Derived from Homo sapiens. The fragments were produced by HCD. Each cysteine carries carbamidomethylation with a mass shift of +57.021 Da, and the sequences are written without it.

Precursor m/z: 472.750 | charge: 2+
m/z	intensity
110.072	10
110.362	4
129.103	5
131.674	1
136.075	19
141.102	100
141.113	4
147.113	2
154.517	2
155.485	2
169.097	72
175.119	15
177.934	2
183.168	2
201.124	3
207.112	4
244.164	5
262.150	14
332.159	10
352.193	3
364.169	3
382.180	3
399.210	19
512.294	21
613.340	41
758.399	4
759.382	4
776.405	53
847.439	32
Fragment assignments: imm. H 110.072; imm. Y 136.075; a2 141.102; b2 169.097; y1 175.119; y2 262.150; b3 332.159; y3-NH3 382.180; y3 399.210; y4 512.294; y5 613.340; y6-H2O 758.399; y6-NH3 759.382; y6 776.405; y7 847.439
Rank 1: PAYTLHSR (99%)
Calculated monoisotopic mass: 943.4876 Da
Bonds covered: 7 of 7
Organism: Homo sapiens